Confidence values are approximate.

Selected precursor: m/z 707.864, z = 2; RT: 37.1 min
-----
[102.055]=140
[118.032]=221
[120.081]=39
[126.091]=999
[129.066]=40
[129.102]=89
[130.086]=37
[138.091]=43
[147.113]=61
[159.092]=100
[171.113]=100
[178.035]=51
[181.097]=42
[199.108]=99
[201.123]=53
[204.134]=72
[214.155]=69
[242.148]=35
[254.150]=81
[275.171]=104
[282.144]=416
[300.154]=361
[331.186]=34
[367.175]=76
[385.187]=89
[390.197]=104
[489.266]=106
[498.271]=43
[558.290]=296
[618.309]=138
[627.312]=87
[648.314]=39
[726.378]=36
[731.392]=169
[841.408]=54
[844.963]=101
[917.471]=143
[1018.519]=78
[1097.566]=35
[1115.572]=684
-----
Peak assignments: 126.091 is imm. K(ac)-17, 1115.572 is y10, 282.144 is b2-18, 300.154 is b2, 558.290 is y10(2+), 731.392 is y7, 917.471 is y8, 102.055 is a1, 618.309 is y6, 489.266 is y5, 390.197 is y4, 275.171 is y3, 171.113 is internal PT-28, 159.092 is imm. W, 199.108 is internal PT, 385.187 is internal PTW, 129.102 is y1-18, 627.312 is internal PTWLE, 1018.519 is y9, 367.175 is internal PTW-18, 204.134 is y2, 147.113 is y1, 498.271 is internal PTWL, 181.097 is internal PT-18, 129.066 is internal AG, 130.086 is y1-17, 726.378 is internal PTWLEV, 1097.566 is y10-18
Potential peptides:
1. EK[Acetyl]PTWLEVDAGK [90%]
Modified residues: acetylation on K2 | Calculated monoisotopic mass: 1413.7140 Da | Cleavages seen: 10 of 11 | Observed mass: 1413.713 Da

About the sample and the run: Conditions of this sample: method: data-dependent acquisition. Cleavage enzyme: trypsin. Acquired with HCD fragmentation.